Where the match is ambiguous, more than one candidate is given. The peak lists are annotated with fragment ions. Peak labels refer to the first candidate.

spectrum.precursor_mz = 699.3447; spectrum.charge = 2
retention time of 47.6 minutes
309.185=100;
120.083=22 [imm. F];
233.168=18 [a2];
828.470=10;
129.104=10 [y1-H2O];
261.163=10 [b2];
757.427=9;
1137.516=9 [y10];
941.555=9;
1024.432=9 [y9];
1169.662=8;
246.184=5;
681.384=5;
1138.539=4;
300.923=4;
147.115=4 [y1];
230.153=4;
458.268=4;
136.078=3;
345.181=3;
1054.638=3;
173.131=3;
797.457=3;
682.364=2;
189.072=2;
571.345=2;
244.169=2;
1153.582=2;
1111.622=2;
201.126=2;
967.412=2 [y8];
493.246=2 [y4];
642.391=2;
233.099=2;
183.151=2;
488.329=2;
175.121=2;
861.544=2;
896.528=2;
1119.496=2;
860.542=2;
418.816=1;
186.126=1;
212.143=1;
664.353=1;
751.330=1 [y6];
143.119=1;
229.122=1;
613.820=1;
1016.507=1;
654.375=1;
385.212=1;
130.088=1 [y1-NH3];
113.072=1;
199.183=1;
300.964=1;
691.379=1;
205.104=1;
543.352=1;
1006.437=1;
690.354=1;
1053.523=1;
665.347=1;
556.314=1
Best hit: FIIGTDEESGW(ox)K
Estimated probability: 70%
Neutral mass: 1396.675 Da

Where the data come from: The peptides come from proteins digested with trypsin. Instrument: Q Exactive HF-X, HCD.